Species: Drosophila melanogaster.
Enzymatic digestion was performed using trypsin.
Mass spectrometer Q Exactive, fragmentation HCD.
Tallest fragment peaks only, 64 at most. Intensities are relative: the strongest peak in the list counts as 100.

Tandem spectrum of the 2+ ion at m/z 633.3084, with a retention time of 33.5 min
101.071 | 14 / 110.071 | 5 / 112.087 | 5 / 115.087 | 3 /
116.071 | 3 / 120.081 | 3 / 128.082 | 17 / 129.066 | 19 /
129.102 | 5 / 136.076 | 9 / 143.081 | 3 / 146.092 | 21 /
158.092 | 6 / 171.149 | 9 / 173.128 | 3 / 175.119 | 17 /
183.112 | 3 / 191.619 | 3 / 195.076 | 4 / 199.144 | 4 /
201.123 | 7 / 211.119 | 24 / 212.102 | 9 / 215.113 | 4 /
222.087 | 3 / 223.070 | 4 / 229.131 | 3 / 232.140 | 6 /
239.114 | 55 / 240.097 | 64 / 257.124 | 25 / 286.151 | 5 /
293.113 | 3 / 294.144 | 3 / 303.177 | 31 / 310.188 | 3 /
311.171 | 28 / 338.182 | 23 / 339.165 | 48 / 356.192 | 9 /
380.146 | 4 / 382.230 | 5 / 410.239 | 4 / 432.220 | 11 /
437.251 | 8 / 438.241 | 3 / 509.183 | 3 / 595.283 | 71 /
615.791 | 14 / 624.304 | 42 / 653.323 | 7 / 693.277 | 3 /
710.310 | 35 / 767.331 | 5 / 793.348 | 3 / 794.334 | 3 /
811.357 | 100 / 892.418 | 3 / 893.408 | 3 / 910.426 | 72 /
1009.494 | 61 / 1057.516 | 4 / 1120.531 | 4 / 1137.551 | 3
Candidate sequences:
1. QQVVTDYEAGR, 0.99
Formula: C53H84N16O20
Mass error: -2.0 ppm
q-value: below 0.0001
Source protein: Multiprotein bridging factor 1, isoform E (mbf1, M9PFR6)
Position in protein: 101-111
Order not fixed by the main ion series: none
Peak annotations:
* 175.12 = y(1)
* 232.14 = y(2)
* 303.18 = y(3)
* 432.22 = y(4)
* 595.28 = y(5)
* 710.31 = y(6)
* 811.36 = y(7)
* 910.43 = y(8)
* 1009.49 = y(9)
* 1137.55 = y(10)
* 257.12 = b(2)
* 356.19 = b(3)
* 158.09 = y(1)-NH3
* 215.11 = y(2)-NH3
* 286.15 = y(3)-NH3
* 693.28 = y(6)-NH3
* 793.35 = y(7)-H2O
* 794.33 = y(7)-NH3
* 892.42 = y(8)-H2O
* 893.41 = y(8)-NH3
* 1120.53 = y(10)-NH3
* 239.11 = b(2)-H2O
* 240.10 = b(2)-NH3
* 338.18 = b(3)-H2O
* 339.17 = b(3)-NH3
* 437.25 = b(4)-H2O
* 653.32 = b(6)-H2O
* 101.07 = a(1)
* 229.13 = a(2)
* 624.30 = p-H2O(2+)
* 129.07 = int. AG
* 171.15 = int. VV-CO
* 173.13 = int. VT-CO
* 183.11 = int. VT-H2O
* 199.14 = int. VV
* 201.12 = int. VT
* 293.11 = int. YE
* 380.15 = int. TDY
* 112.09 = immonium R-NH3
* 136.08 = immonium Y